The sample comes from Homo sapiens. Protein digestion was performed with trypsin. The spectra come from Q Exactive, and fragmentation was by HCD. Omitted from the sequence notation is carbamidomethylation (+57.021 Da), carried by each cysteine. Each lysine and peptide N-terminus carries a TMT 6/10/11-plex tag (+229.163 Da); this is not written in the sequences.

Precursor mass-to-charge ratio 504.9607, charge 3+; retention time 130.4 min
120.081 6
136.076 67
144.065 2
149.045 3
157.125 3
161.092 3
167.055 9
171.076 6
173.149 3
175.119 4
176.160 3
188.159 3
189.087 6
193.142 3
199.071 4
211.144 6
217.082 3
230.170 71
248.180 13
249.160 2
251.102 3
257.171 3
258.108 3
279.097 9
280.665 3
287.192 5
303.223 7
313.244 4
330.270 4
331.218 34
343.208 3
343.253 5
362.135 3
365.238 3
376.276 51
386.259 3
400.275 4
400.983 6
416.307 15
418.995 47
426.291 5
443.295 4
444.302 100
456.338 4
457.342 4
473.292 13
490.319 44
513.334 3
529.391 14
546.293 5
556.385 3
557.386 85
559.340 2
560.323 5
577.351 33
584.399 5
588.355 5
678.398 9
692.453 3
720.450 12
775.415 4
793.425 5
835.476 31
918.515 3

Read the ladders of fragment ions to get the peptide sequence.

A neutral mass of 1511.860 Da follows from the precursor at m/z 504.9607 with charge 3+.

y series, read from the C-terminus, starting from water plus a proton (19.018):
y1 376.276: +357.258 = K(+229.16)
y2 490.319: +114.043 = N
y3 577.351: +87.032 = S
y4 678.398: +101.047 = T
y5 793.425: +115.027 = D
Subtract the last y ion from the whole peptide (MH+): 719.44 = a stretch of undetermined residues

b series, read from the N-terminus, beginning at a proton (1.007):
b1 331.218: +330.211 = T with the terminal +229.16
b2 444.302: +113.084 = L/I
b3 557.386: +113.084 = L/I
b4 720.450: +163.064 = Y
b5 835.476: +115.026 = D

Peptide: TLIYDTSNK | calculated mass: 1511.860 Da. Note that the steps do not separate L from I.

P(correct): 0.99
Peaks accounted for: {"444.302": "b2", "557.386": "b3", "230.170": "intact tag", "136.076": "immonium Y", "376.276": "y1", "490.319": "y2", "331.218": "b1", "577.351": "y3", "835.476": "b5", "416.307": "a2", "529.391": "a3", "473.292": "y2-NH3", "720.450": "b4", "678.398": "y4", "279.097": "int(YD)", "303.223": "a1", "171.076": "int(TS-H2O)", "189.087": "int(TS)", "426.291": "b2-H2O", "560.323": "y3-NH3", "793.425": "y5", "775.415": "y5-H2O", "199.071": "int(DT-H2O)", "692.453": "a4", "161.092": "int(TS-CO)", "251.102": "int(YD-CO)", "918.515": "b6-H2O", "217.082": "int(DT)", "280.665": "y3-NH3++", "559.340": "y3-H2O"}